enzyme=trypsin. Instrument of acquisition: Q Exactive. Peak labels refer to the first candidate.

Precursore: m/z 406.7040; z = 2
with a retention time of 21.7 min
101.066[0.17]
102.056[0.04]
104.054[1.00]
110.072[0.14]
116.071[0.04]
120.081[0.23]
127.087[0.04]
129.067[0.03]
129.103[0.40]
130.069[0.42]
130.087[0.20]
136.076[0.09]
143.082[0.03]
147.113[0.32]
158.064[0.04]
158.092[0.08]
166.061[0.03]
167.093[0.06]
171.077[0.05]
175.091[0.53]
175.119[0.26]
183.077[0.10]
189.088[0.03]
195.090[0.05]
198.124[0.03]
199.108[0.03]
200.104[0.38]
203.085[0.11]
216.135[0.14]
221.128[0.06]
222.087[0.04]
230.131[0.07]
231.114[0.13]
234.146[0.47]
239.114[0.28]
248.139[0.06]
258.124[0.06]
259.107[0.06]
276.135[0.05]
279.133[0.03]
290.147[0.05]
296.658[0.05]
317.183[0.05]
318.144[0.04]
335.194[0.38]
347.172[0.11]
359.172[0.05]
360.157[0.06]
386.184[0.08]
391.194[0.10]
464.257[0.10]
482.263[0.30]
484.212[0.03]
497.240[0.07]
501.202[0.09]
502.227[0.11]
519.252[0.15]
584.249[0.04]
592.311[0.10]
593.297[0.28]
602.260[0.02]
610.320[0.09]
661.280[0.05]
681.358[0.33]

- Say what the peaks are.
  147.113 -> y1, 234.146 -> y2, 335.194 -> y3, 482.263 -> y4, 610.320 -> y5, 681.358 -> y6, 203.085 -> b2, 129.103 -> y1-H2O, 130.087 -> y1-NH3, 216.135 -> y2-H2O, 317.183 -> y3-H2O, 464.257 -> y4-H2O, 592.311 -> y5-H2O, 593.297 -> y5-NH3, 296.658 -> y5-H2O++, 175.091 -> a2, 171.077 -> internal TS-H2O, 189.088 -> internal TS, 200.104 -> internal AQ, 248.139 -> internal QF-CO, 276.135 -> internal QF, 347.172 -> internal AQF, 104.054 -> immonium M, 120.081 -> immonium F

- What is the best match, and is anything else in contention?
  {"MAQFTSK": 0.99}

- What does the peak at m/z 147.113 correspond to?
  At m/z 147.113: y1, corresponding to the last residue (K), charge 1+.